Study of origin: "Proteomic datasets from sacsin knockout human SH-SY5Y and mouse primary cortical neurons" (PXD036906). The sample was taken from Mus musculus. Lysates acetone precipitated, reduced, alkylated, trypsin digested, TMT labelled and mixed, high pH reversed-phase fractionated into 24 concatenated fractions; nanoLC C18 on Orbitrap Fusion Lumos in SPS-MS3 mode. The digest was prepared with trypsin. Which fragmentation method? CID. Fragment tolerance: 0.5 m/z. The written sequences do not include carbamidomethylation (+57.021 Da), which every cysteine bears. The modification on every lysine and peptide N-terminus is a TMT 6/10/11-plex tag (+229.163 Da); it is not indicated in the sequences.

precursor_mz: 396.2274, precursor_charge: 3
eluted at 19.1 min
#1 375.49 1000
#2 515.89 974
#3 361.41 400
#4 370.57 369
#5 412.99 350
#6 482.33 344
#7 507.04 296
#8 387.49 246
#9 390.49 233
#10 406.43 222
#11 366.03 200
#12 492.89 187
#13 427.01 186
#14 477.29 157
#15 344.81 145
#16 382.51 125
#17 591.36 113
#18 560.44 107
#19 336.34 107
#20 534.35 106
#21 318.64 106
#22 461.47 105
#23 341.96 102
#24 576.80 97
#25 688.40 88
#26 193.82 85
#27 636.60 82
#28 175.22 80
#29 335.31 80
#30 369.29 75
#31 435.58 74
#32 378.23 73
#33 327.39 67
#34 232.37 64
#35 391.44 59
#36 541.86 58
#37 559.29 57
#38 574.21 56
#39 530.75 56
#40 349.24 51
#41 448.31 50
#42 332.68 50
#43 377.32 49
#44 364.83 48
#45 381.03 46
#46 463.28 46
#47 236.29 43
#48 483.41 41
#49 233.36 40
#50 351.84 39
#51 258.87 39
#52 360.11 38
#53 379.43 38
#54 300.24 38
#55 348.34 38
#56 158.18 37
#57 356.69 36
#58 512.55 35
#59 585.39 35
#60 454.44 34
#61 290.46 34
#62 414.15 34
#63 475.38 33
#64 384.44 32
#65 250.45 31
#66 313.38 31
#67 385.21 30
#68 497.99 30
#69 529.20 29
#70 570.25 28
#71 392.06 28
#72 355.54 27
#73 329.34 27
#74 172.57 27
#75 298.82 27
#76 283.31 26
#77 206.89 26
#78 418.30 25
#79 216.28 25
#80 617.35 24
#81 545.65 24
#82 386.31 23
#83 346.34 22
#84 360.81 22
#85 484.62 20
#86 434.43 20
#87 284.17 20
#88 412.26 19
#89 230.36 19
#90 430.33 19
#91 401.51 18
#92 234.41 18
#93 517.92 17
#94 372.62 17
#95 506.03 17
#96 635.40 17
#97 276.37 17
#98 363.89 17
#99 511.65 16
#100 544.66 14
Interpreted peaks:
  175.22 y1
  335.31 y2
  406.43 y3
  534.35 y4
  591.36 y5
  688.40 y6
  344.81 y6²⁺
  193.82 b1²⁺
  427.01 b6²⁺
  507.04 b7²⁺
  482.33 b2-NH3
  382.51 b5-H2O²⁺
  390.49 precursor-H2O³⁺
  483.41 b2-NH3 isotope
Candidate sequences: {"RLPGQACR": 0.99}
Formula: C46[13C]4H88N17[15N]O13S; Matched intensity: 23%; Backbone bonds with an ion: 7 of 7; Source protein: Jouberin (Ahi1, Q8K3E5); Location: 439-446; Precursor neutral mass: 1185.660 Da; Stretches of unproven order: none